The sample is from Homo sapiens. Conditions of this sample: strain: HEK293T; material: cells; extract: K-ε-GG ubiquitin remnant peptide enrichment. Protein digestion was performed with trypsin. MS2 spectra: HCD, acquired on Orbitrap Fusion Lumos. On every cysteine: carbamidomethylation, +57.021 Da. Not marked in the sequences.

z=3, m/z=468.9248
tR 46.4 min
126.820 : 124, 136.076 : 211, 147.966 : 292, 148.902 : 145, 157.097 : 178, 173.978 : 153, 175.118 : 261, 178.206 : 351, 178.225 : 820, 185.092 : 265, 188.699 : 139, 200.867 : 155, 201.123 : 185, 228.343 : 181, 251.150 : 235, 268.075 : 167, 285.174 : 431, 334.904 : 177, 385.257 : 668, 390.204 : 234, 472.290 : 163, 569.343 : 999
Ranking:
#1 LHDK[GG]LDPSPLR | confident, 99%
Calculated monoisotopic mass: 1403.7521 Da | Precursor mass error: +0.3 ppm | Matched intensity: 49% | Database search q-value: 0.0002 | Source protein: Kelch-like protein 22 (KLHL22, Q53GT1) | Protein positions: 257-267 | Order taken from the database: L1-H2, D3-D6, P9-L10
Explained peaks: 175.12 = y1 | 385.26 = y3 | 472.29 = y4 | 569.34 = y5 | 285.17 = y5(2+) | 251.15 = b2 | 157.10 = internal-PS-CO | 185.09 = internal-PS